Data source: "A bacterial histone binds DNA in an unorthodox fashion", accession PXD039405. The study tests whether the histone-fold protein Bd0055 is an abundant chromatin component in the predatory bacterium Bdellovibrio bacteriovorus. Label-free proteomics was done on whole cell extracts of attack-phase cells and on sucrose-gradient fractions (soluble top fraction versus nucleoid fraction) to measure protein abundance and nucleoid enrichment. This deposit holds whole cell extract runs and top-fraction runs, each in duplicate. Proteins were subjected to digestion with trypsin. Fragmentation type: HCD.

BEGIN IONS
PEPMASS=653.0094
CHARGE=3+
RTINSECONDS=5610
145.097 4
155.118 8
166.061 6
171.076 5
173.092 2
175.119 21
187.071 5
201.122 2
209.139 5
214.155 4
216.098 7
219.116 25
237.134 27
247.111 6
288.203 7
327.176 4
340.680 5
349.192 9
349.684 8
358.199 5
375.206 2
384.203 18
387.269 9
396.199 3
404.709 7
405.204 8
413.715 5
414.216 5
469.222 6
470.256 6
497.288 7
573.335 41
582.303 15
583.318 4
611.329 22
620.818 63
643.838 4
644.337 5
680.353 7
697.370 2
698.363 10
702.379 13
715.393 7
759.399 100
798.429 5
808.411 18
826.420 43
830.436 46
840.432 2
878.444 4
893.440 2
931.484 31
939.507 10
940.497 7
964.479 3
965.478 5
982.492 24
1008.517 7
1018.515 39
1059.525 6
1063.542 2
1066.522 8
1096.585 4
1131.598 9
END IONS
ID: VHFLNSQLSTAGEGEVLR
Probability: 99%
Runners-up: n/a
Modified residues: none
Matched intensity: 69%
Bond coverage: 15 of 17
Source protein: Uncharacterized protein (Bd0962, Q6MP98)
Position in protein: 44-61
Fragment ions: y7 at 759.399, y8 at 830.436, b7 at 826.420, y5 at 573.335, y10 at 1018.515, y9 at 931.484, b2 at 237.134, b5 at 611.329, y1 at 175.119, b3 at 384.203, b7-H2O at 808.411, y6 at 702.379, b6 at 698.363, b8 at 939.507, y3 at 387.269, y11 at 1131.598, b7-NH3++ at 405.204, b6++ at 349.684, b9-H2O at 1008.517, b7-H2O++ at 404.709, b6-H2O at 680.353, b4 at 497.288, y2 at 288.203, internal SQ at 216.098, b8++ at 470.256, internal GE at 187.071, b6-H2O++ at 340.680, a7 at 798.429, b7++ isotope at 414.216, b7++ at 413.715, a2 at 209.139, internal TA-CO at 145.097, internal TA at 173.092, internal LS at 201.122